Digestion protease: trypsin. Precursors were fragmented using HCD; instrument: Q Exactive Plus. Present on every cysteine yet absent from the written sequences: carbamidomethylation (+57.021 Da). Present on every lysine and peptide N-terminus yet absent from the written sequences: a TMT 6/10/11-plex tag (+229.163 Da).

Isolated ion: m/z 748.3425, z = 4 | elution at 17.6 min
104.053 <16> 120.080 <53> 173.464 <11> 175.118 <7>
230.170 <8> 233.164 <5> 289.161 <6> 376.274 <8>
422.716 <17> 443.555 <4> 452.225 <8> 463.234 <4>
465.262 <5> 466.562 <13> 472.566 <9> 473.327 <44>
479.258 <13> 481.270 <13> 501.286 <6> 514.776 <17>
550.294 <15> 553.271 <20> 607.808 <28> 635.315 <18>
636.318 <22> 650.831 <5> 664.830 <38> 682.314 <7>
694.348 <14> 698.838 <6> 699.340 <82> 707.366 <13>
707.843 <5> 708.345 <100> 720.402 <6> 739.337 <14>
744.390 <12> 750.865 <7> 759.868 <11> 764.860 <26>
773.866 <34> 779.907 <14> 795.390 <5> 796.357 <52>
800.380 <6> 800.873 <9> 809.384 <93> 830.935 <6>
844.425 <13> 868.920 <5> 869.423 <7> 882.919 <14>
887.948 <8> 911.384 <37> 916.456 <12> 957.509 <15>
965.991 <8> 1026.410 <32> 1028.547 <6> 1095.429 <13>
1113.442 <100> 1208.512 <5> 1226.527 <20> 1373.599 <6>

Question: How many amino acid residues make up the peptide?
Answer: It has 25 residues.

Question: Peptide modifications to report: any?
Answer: No, there is none to report.

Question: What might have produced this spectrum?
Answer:
1. NHPEHIAADNSMAFISDDGGETYNR [almost certain, 99%]

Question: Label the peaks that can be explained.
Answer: 1113.442 = y10, 708.345 = b11 2+, 809.384 = b13 2+, 699.340 = b11-H2O 2+, 120.080 = Imm-F, 796.357 = y7, 664.830 = b10 2+, 911.384 = y8, 773.866 = b12 2+, 1026.410 = y9, 607.808 = b9 2+, 764.860 = b12-H2O 2+, 1226.527 = y11, 553.271 = y4, 514.776 = b7 2+, 422.716 = b5 2+, 104.053 = Imm-M, 957.509 = b6, 550.294 = b8 2+, 739.337 = y6, 882.919 = b14 2+, 481.270 = b2, 479.258 = b6 2+, 1095.429 = y10-H2O, 707.366 = b4, 844.425 = b5, 472.566 = b11 3+, 800.873 = b13-NH3 2+, 230.170 = intact tag, 452.225 = y3, 175.118 = y1, 682.314 = y5, 800.380 = b13-H2O 2+, 289.161 = y2, 1028.547 = b7, 1373.599 = y12, 1208.512 = y11-H2O, 443.555 = b10 3+, 463.234 = internal MAFI

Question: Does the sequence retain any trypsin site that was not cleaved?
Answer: None were missed.

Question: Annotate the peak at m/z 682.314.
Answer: The signal at m/z 682.314 is annotated y5: the last 5 residues (ETYNR), charge 1+.

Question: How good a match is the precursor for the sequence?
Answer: Calculation gives m/z 748.3439, hence an error of -1.8 ppm.